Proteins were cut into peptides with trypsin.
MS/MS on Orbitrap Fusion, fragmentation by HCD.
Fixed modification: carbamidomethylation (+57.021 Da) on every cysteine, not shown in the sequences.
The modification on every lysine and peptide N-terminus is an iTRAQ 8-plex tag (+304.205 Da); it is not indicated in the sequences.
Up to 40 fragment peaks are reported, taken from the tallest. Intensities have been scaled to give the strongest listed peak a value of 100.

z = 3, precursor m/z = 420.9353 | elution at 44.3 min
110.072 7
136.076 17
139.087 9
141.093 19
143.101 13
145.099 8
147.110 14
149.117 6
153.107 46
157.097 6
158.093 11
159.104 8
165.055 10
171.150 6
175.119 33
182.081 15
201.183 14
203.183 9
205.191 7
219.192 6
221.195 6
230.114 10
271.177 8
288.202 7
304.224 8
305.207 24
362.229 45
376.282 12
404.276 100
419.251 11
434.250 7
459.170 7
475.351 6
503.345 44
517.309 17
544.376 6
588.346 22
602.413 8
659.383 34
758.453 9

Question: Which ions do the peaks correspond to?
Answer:
b1: 404.276
b2: 503.345
y6: 659.383
y1: 175.119
y5: 588.346
y4: 517.309
a1: 376.282
y1-NH3: 158.093
TQ internal: 230.114
y7: 758.453
b3: 602.413
y2-NH3: 271.177
y2: 288.202
a2: 475.351

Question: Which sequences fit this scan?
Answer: VVVAATQLR
Confidence: very strong, 99%